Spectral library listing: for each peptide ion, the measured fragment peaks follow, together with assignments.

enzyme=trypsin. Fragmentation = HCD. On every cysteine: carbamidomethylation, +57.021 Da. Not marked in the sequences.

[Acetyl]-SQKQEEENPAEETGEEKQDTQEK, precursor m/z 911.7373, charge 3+
  [152.056,18]
  [168.066,21]
  [169.097,39] (internal-PA)
  [187.071,18] (internal-GE)
  [195.076,16]
  [204.086,54]
  [212.103,19] (internal-NP)
  [222.124,22]
  [226.082,18]
  [239.149,41]
  [240.098,78] (b2-18)
  [240.134,100]
  [241.082,30] (b2-17)
  [258.108,20] (b2)
  [258.145,36] (y2-18)
  [259.092,28] (internal-EE)
  [276.156,34] (y2)
  [298.139,44] (internal-PAE)
  [351.166,17]
  [366.138,17]
  [368.193,24] (b3-18)
  [386.203,44] (b3)
  [427.182,27] (internal-PAEE)
  [496.251,42] (b4-18)
  [505.263,50] (y4)
  [514.263,38] (b4)
  [620.289,36] (y5)
  [643.301,45] (b5)
  [646.800,18] (y11^2)
  [731.322,20] (y6-17)
  [748.348,32] (y6)
  [772.346,22] (b6)
  [806.387,34]
  [851.379,23] (y15-17^2)
  [859.888,66] (y15^2)
  [876.442,30] (y7)
  [900.059,20]
  [901.388,27] (b7)
  [903.430,18]
  [905.733,28] (precursor-18^3)
  [906.066,82] (precursor-17^3)
  [916.910,22] (y16^2)
  [917.408,27] (y16^2+i)
  [981.424,27] (y17^2)
  [994.471,32]
  [998.404,36] (b8-17)
  [1005.481,28] (y8)
  [1015.430,69] (b8)
  [1045.958,21] (y18^2)
  [1046.451,41] (y18^2+i)
  [1101.972,18] (y19-17^2)
  [1110.471,38] (y19^2)
  [1114.974,17] (b19^2)
  [1134.523,18] (y9)
  [1165.992,44] (y20-17^2)
  [1168.181,20]
  [1174.505,39] (y20^2)
  [1191.550,53] (y10)
  [1239.051,16]
  [1292.592,37] (y11)
  [1294.574,25]
  [1421.641,24] (y12)
  [1550.688,30] (y13)
  [1718.776,17] (y15)
Certainty: 99%

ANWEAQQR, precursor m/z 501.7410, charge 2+
  [152.034,2]
  [158.092,11] (a2)
  [159.092,100] (imm. W)
  [169.061,26] (b2-17)
  [170.060,20]
  [175.119,29] (y1)
  [183.077,3]
  [186.087,43] (b2)
  [187.088,4] (b2+i)
  [200.104,4] (internal-AQ)
  [216.102,4]
  [226.083,5]
  [227.739,35]
  [227.755,3]
  [240.098,4]
  [256.109,3]
  [268.141,4]
  [269.125,4]
  [273.134,7] (internal-NW-28)
  [281.053,4]
  [284.102,11]
  [286.151,9] (y2-17)
  [288.136,3] (internal-WE-28)
  [299.061,12]
  [299.103,6]
  [301.130,4] (internal-NW)
  [303.177,17] (y2)
  [311.136,3]
  [316.129,11] (internal-WE)
  [327.148,9]
  [337.129,3]
  [355.141,13] (b3-17)
  [359.029,2]
  [372.166,16] (b3)
  [380.158,5]
  [387.168,3] (internal-WEA)
  [391.684,3]
  [396.199,3]
  [400.688,19] (y6-17^2)
  [409.201,43] (y6^2)
  [413.227,3] (y3-18)
  [414.211,5] (y3-17)
  [415.038,4]
  [431.236,26] (y3)
  [456.187,7]
  [466.173,3]
  [466.225,7] (y7^2)
  [468.219,3]
  [484.184,10] (b4-17)
  [484.225,8]
  [485.249,7] (y4-17)
  [492.737,7] (precursor-18^2)
  [493.228,25] (precursor-17^2)
  [495.246,4]
  [495.578,3]
  [496.242,4]
  [555.219,3] (b5-17)
  [613.304,11] (y5-18)
  [631.315,98] (y5)
  [686.324,4]
  [800.378,4]
  [817.394,81] (y6)
  [827.386,4]
  [942.416,3]
Certainty: 99%

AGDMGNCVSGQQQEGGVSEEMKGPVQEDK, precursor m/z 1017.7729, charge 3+
  [152.056,14]
  [163.059,12]
  [168.065,32]
  [186.076,30]
  [186.087,8] (internal-GQ)
  [204.086,100]
  [213.087,7]
  [240.097,16] (internal-QE-18)
  [244.092,60] (b3)
  [257.124,10] (internal-QQ)
  [258.108,7] (internal-QE)
  [262.139,17] (y2)
  [273.119,8] (internal-SGQ)
  [274.091,16]
  [299.134,16]
  [346.124,9] (internal-SEE)
  [366.139,44]
  [373.172,8] (y3-18)
  [391.181,9] (y3)
  [432.154,8] (b5)
  [455.262,8]
  [501.229,8] (y4-18)
  [502.212,10] (y4-17)
  [519.239,18] (y4)
  [528.189,7] (b6-18)
  [529.170,11] (b6-17)
  [546.199,11] (b6)
  [598.187,9]
  [647.292,12]
  [688.819,14] (y12^2)
  [689.202,8] (b7-17)
  [706.221,8] (b7)
  [710.388,9]
  [715.360,16] (y6)
  [772.381,51] (y7)
  [788.274,8] (b8-17)
  [795.373,14] (y15^2)
  [805.294,15] (b8)
  [859.898,9] (y16^2)
  [900.473,16] (y8)
  [924.427,11]
  [979.452,8]
  [979.945,12]
  [987.959,8] (y18^2)
  [997.441,7]
  [997.689,7]
  [1012.097,12] (precursor-17^3)
  [1013.678,12]
  [1031.519,11] (y9)
  [1052.484,7]
  [1080.494,17] (y20^2)
  [1080.994,27] (y20^2+i)
  [1115.499,15] (y21-17^2)
  [1124.010,44] (y21^2)
  [1124.512,67] (y21^2+i)
  [1160.557,7] (y10)
  [1173.544,18] (y22^2)
  [1253.560,15] (y23^2)
  [1311.082,12]
  [1339.088,13] (y25^2)
  [1339.592,24] (y25^2+i)
  [1376.632,17] (y12)
  [1589.738,14] (y15)
  [1718.792,7] (y16)
Certainty: 99%